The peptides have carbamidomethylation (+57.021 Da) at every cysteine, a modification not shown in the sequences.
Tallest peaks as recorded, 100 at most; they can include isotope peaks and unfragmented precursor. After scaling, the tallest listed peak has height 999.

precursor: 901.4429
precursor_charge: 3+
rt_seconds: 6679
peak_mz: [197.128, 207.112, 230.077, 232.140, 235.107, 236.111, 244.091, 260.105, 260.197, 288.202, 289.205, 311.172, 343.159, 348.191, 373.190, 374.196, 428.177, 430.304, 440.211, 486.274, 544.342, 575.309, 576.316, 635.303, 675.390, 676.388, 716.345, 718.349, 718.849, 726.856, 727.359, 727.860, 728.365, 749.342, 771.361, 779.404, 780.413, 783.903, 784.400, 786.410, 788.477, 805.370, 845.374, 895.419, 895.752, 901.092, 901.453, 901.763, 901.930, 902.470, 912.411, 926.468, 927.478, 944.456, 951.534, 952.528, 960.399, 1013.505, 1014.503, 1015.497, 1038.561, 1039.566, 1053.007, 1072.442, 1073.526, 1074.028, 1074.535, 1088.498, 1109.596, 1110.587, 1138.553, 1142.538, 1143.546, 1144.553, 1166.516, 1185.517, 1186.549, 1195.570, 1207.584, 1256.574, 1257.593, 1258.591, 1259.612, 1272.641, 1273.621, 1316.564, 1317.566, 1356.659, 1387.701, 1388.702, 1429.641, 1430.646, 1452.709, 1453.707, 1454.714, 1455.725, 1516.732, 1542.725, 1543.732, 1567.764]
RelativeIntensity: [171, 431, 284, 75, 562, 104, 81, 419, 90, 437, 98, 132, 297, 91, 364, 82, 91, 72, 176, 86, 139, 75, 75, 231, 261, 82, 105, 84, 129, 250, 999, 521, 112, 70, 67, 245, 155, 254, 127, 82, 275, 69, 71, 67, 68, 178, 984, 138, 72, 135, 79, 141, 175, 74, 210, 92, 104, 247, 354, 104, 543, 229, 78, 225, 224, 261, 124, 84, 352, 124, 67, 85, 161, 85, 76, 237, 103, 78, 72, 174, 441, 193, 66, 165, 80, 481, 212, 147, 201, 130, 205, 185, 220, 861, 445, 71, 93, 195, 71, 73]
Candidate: NDIKPAFGTNQEDYASYIMNGIIK
Certainty: 0.99
Lower-ranked matches: none
Modifications: none; Chemical formula: C120H184N30O39S; Monoisotopic mass: 2701.3058 Da; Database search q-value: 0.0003; Order not fixed by the main ion series: N1-D2, K4-F7, G8-Q11, G21-I22, I23-K24
Peak annotations: 260.20 [y2] | 430.30 [y4] | 544.34 [y5] | 675.39 [y6] | 788.48 [y7] | 951.53 [y8] | 1038.56 [y9] | 1109.60 [y10] | 1272.64 [y11] | 1387.70 [y12] | 1516.73 [y13] | 230.08 [b2] | 343.16 [b3] | 786.41 [b7] | 311.17 [b6-H2O++] | 926.47 [b9-H2O] | 895.42 [precursor-H2O+++] | 676.39 [y6 iso1] | 895.75 [precursor-H2O+++ iso1] | 1039.57 [y9 iso1] | 1388.70 [y12 iso1]

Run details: This sample is of Cricetulus griseus origin. Sample details: strain: CHO-K1 (monoclonal antibody producing); material: cells; medium: SFM-II; treatment: temperature shift to 31 °C. Proteolytic enzyme: trypsin. Instrument = Orbitrap Eclipse; fragmentation = HCD.